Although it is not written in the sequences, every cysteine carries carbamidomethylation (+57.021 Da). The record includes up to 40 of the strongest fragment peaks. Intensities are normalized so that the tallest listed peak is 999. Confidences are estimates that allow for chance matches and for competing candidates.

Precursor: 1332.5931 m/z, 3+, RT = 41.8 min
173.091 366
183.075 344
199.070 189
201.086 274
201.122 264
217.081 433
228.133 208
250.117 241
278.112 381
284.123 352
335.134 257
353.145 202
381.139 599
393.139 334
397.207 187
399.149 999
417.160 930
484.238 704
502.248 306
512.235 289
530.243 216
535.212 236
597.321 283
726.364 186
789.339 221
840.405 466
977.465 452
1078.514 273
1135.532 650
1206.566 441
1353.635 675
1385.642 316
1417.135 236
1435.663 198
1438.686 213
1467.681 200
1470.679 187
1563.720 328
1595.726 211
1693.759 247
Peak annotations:
- b4-H2O, 399.15
- b4, 417.16
- y4, 484.24
- y12, 1353.64
- y10, 1135.53
- y7, 840.41
- y8, 977.47
- y11, 1206.57
- int. TD, 217.08
- int. NY, 278.11
- a2, 173.09
- b3-H2O, 284.12
- b2-H2O, 183.08
- int. NYD, 393.14
- a5, 502.25
- b5-H2O, 512.24
- y5, 597.32
- b2, 201.09
- y9, 1078.51
- int. SI, 201.12
- int. NY-CO, 250.12
- y24²⁺, 1417.14
- b7-H2O, 789.34
- b5, 530.24
- int. IN, 228.13
- int. TD-H2O, 199.07
- y3, 397.21
- y6, 726.36
Leading candidate: EATDINYDAAVNYM[+15.9949]LDHIETM[+15.9949]SIFAGTHNELSSYK
Conf.: 0.90
Next best: -
Mass error: -7.6 ppm | Share of listed intensity explained: 77% | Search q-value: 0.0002 | Protein: Proline dehydrogenase (Fjoh_2814, A5FG39) | Measured neutral mass: 3994.757 Da

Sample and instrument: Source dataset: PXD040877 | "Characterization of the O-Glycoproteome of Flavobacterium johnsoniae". Biological source: Flavobacterium johnsoniae UW101. The protease here was trypsin. Data acquired on Orbitrap Fusion Lumos.